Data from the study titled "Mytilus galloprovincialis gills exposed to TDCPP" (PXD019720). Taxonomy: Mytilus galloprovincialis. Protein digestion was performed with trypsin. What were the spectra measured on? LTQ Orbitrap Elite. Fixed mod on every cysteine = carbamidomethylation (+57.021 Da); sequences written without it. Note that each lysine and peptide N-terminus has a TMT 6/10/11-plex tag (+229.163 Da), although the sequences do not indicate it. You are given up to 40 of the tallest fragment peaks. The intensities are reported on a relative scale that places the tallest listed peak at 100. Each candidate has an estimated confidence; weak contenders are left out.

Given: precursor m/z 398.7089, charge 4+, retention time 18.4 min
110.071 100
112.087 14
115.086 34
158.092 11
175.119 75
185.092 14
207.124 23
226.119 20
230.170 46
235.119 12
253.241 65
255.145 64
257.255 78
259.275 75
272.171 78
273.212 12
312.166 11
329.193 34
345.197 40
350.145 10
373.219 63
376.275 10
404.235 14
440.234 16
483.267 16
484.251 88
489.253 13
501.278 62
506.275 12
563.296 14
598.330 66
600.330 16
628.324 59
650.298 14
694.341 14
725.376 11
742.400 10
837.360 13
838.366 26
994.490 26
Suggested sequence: DSGRPHDPQTPR, 99%
Chemical formula: C63[13C]4H107N22[15N]O22
Backbone bonds with an ion: 9 of 11
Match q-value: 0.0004
From protein: La-related protein 1 (MGAL_10B072691, A0A8B6HTX5)
Protein's organism: Mytilus galloprovincialis
Precursor neutral mass: 1590.806 Da
Order not fixed by the main ion series: S2-G3, R4-P5
Peak annotations: imm H at 110.071; y4-17 at 484.251; y2 at 272.171; y1 at 175.119; y5 at 598.330; y2-17 at 255.145; y3 at 373.219; y4 at 501.278; b4-17 at 628.324; cleaved tag at 230.170; b1 at 345.197; b7 at 994.490; internal PH-28 at 207.124; internal PQ at 226.119; b6(2+) at 440.234; y4-18 at 483.267; a2 at 404.235; imm R-17 at 112.087; b3 at 489.253; internal PH at 235.119; y1-17 at 158.092; b5-17 at 725.376; internal PHD at 350.145; b5 at 742.400